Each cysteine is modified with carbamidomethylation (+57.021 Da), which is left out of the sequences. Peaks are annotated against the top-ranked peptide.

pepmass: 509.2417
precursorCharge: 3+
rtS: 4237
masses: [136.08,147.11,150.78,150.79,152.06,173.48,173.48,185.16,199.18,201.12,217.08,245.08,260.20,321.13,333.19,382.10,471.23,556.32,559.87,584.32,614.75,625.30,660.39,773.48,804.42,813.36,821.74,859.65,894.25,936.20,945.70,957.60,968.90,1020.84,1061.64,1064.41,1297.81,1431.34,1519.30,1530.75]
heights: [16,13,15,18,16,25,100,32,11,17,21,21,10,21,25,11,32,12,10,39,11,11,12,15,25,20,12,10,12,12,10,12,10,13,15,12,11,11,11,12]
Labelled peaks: {"136.08": "imm Y", "147.11": "y(1)", "333.19": "y(2)", "471.23": "b(4)", "556.32": "a(5)", "584.32": "b(5)", "625.30": "y(4)", "813.36": "y(6)"}
Possible identities:
* ARENLEGMYEWK | 0.99
Elemental formula: C67H100N18O21S | Calculated monoisotopic mass: 1524.7031 Da | Precursor mass error: +0.1 ppm | Bond coverage: 6 of 11 | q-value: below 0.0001 | Protein's organism: Chlamydomonas reinhardtii | Measured neutral mass: 1524.703 Da

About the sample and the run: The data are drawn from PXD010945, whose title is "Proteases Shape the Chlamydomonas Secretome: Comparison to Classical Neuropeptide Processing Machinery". Sample from Chlamydomonas reinhardtii. The sample: material: soluble secretome of mating gametes; extract: SDS-PAGE gel slice, tryptic digest. Proteins were cut into peptides with trypsin. Which instrument and fragmentation? Orbitrap Fusion and HCD.